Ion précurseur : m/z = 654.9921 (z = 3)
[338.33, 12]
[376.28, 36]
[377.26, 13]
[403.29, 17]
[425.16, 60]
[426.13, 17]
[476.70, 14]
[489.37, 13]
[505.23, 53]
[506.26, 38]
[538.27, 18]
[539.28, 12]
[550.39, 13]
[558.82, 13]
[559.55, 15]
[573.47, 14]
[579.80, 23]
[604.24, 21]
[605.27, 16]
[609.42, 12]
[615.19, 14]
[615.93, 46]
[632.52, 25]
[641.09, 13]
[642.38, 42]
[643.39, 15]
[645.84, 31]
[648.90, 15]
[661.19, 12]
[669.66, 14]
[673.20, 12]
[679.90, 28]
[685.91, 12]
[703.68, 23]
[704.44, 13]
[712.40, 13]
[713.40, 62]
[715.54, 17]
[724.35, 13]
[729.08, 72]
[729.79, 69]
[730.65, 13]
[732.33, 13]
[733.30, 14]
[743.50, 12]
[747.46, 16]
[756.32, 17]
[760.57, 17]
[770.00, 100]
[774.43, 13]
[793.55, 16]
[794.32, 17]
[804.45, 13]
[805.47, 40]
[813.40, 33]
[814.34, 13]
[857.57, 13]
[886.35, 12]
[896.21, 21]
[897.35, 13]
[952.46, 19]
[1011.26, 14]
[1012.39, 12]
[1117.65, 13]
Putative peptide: (+229.16)-ADILYFDGDDAISYR
How sure: almost certain
Mods: a TMT 6/10/11-plex tag on the N-terminus
Cleavages seen: 9 of 14
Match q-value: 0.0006
Protein match: Contactin-associated protein 1 (CNTNAP1, P78357)
Protein positions: 172-186
Stretches of unproven order: A1-D2, D7-D9, Y14-R15
Fragment annotation: 770.00 is b12^2, 713.40 is b11^2, 425.16 is y3, 642.38 is b4, 805.47 is b5, 813.40 is b13^2, 579.80 is y10^2, 952.46 is b6, 538.27 is y4, 426.13 is y3 iso1, 643.39 is b4 iso1, 774.43 is y13^2, 724.35 is y6, 661.19 is y11^2, 609.42 is y5

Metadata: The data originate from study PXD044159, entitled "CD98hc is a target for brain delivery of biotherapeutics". Sample from Homo sapiens. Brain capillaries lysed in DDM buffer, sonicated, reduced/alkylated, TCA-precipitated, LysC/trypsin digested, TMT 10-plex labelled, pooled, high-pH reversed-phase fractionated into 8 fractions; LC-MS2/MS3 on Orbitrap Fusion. Cleaved with trypsin. Mass spectrometer: Orbitrap Fusion. Fragmentation method: CID. The fragment scans are low resolution (about ±0.5 m/z).